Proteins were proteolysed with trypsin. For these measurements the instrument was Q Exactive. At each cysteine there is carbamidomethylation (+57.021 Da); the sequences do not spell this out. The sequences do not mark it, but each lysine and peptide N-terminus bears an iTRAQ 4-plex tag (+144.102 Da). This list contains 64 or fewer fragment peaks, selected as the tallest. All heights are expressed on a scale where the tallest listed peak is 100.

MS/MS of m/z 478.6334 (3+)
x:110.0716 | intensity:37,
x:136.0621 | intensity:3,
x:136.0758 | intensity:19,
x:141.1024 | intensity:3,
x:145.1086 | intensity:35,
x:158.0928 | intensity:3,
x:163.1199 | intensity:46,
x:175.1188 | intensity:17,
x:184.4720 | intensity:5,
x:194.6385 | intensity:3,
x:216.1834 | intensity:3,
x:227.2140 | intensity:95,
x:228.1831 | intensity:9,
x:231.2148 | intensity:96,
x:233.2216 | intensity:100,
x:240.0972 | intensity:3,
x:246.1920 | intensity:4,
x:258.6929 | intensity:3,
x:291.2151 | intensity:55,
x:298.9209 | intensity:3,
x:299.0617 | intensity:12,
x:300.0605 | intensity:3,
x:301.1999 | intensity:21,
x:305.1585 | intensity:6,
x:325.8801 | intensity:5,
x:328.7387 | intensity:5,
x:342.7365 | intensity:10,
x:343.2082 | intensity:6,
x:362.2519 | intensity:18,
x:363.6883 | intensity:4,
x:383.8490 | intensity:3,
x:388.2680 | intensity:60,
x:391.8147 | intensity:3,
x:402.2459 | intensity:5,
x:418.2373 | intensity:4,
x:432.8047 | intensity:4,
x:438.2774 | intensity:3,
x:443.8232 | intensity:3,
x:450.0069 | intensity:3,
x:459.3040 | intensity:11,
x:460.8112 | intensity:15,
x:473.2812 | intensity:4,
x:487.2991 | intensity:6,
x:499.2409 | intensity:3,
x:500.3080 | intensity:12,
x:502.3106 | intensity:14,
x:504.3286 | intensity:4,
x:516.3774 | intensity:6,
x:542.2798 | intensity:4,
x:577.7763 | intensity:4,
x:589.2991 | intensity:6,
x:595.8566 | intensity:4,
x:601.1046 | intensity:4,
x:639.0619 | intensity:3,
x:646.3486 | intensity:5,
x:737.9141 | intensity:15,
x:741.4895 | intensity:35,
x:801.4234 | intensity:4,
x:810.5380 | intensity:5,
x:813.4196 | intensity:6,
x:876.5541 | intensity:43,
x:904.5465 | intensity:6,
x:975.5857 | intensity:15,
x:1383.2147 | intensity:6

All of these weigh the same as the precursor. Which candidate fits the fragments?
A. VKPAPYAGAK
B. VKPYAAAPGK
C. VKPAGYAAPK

C, sequence VKPAGYAAPK. Matching b and y ions: 6 for A, 4 for B and 11 for C.

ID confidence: 99%
Annotated peaks:
y1	291.2151
y2	388.2680
y2^2+	194.6385
y3	459.3040
y9^2+	595.8566
b2	516.3774
b2^2+	258.6929
b4^2+	342.7365
b5	741.4895
b6	904.5465
b7	975.5857
a1	216.1834
a6	876.5541
immonium Y	136.0758
whole tag	145.1086